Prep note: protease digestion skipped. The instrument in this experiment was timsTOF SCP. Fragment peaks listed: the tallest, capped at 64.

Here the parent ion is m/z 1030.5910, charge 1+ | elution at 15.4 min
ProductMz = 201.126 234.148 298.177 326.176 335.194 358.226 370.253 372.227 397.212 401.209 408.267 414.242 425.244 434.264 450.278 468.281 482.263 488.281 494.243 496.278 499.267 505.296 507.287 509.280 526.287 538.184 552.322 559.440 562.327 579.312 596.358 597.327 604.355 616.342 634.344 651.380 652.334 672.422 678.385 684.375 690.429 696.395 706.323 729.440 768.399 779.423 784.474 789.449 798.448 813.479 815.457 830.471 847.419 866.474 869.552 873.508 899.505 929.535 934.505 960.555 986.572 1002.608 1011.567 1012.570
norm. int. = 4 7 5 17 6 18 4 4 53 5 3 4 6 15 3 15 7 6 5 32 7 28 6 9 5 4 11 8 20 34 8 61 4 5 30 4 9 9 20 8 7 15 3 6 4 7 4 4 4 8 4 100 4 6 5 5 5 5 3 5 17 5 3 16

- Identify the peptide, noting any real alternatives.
  TVPVEAVTSK (confident, 99%)

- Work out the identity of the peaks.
  201.126 [b2] | 234.148 [y2] | 298.177 [b3] | 326.176 [int PVE] | 335.194 [y3] | 397.212 [int PVEA] | 401.209 [int EAVT] | 425.244 [int VPVE] | 434.264 [y4] | 488.281 [y5-17] | 496.278 [int PVEAV] | 505.296 [y5] | 526.287 [b5] | 579.312 [b6-18] | 597.327 [b6] | 616.342 [y6-18] | 634.344 [y6] | 678.385 [b7-18] | 696.395 [b7] | 779.423 [b8-18] | 830.471 [y8] | 866.474 [b9-18] | 929.535 [y9] | 1012.570 [precursor-18]

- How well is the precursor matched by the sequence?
  theoretical_mz=1030.5779; error=+12.7 ppm.

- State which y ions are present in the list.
  y2, y3, y4, y5, y6, y8 and y9.

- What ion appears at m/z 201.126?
  The peak at m/z 201.126 is assigned to b2, which represents the first 2 residues (TV), charge 1+.